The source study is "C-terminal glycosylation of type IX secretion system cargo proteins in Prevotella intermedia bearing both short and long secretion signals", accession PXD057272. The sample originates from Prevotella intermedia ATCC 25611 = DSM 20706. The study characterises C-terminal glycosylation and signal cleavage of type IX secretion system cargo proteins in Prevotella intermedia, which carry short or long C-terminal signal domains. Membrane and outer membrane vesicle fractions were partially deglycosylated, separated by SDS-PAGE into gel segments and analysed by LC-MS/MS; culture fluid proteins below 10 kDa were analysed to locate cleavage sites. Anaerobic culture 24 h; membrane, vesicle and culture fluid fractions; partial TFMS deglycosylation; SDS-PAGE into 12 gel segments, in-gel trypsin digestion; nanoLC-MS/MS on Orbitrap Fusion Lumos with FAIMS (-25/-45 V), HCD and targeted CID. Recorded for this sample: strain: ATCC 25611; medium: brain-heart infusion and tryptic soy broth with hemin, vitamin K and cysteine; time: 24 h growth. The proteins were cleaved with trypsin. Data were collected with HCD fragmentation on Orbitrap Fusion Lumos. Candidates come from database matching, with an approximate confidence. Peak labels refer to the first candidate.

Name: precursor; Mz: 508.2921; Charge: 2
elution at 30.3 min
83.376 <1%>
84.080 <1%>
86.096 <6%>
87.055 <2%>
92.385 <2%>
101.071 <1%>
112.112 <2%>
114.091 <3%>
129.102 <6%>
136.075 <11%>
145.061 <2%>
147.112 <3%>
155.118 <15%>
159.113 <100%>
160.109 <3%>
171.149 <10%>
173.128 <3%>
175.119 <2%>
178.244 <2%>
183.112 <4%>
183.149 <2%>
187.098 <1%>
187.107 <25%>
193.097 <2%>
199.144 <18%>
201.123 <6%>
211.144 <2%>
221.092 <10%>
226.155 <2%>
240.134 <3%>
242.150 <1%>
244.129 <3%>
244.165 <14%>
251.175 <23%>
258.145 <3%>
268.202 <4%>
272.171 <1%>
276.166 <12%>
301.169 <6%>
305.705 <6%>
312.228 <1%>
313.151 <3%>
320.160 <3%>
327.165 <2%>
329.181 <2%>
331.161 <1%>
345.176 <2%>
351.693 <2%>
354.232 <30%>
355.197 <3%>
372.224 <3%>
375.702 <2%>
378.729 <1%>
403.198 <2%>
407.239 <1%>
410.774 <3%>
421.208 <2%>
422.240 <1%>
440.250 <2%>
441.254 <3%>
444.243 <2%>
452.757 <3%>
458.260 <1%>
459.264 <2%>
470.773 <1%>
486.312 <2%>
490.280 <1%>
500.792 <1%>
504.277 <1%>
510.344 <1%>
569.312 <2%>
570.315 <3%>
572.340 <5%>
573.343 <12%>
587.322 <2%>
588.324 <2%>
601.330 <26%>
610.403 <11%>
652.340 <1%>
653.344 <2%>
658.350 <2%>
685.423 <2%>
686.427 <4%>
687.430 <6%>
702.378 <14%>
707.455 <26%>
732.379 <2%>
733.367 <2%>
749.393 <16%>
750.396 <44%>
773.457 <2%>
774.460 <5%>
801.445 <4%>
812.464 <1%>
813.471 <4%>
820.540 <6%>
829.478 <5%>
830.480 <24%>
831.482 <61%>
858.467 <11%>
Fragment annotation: immonium K-NH3 = 84.080; immonium L/I = 86.096; immonium Q = 101.071; y1-H2O+ = 129.102; y1+ = 147.112; a2+ = 159.113; b2+ = 187.107; y2-H2O+ = 226.155; int GSI-H2O = 240.134; b3+ = 244.129; y2+ = 244.165; int GSI = 258.145; b4-H2O+ = 313.151; int SLQ = 329.181; b4+ = 331.161; int GSIS = 345.176; y3-NH3+ = 355.197; y3+ = 372.224; b5+ = 444.243; y5+ = 572.340; y6+ = 685.423; y8+ = 829.478
Possible sequences:
#1 SVGSISLQPK [90%]
Modifications: none | Formula: C44H78N12O15 | Cleavages seen: 7 of 9 | Source protein: Outer membrane protein beta-barrel domain-containing protein (CTM62_11425, A0A2D3L9X3) | Organism: Prevotella intermedia | Precursor neutral mass: 1014.570 Da | Cleavage: one end was not made by the enzyme | Residues the ladder does not order: S1-V2, S6-L7